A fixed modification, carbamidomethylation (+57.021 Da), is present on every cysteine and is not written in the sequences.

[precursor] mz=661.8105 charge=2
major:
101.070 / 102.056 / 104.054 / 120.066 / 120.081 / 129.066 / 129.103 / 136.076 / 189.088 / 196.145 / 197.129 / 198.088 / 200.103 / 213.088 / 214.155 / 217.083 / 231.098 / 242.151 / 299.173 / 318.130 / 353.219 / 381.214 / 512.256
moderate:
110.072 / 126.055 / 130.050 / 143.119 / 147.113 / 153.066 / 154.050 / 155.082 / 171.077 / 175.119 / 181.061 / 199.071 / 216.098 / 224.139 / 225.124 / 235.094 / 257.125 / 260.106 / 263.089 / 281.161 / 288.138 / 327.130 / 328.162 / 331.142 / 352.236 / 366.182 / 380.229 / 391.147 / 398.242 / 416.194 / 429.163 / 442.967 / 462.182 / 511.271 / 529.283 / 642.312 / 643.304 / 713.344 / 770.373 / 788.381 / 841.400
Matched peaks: 120.066 y1 +T | 242.151 b2 +QI | 299.173 b3 +G | 398.242 b4 +V | 529.283 b5 +M | 788.381 b8 +MAG | 102.056 y1-H2O | 231.098 y2-H2O | 318.130 y3-H2O | 224.139 b2-H2O | 225.124 b2-NH3 | 281.161 b3-H2O | 380.229 b4-H2O | 381.214 b4-NH3 | 511.271 b5-H2O | 512.256 b5-NH3 | 642.312 b6-H2O | 713.344 b7-H2O | 770.373 b8-H2O | 101.070 a1 | 214.155 a2 | 129.066 int(AG) | 189.088 int(SE-CO) | 198.088 int(QS-H2O) | 199.071 int(SE-H2O) | 200.103 int(AQ) | 216.098 int(QS) | 217.083 int(SE) | 235.094 int(MM-CO) | 257.125 int(GAQ) | 260.106 int(MAG) | 263.089 int(MM) | 288.138 int(GVM) | 328.162 int(AGAQ) | 331.142 int(MAGA) | 391.147 int(MMAG) | 104.054 immonium M
Call: QIGVMMAGAQSET
Estimated probability: 0.99
Modifications: none | Stretches of unproven order: Q1-I2, M6-G8, A9-E12

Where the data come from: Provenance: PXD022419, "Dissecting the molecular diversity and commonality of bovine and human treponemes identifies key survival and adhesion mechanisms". Sample details: material: cell pellet. The proteins had been digested by trypsin. Which instrument? Q Exactive.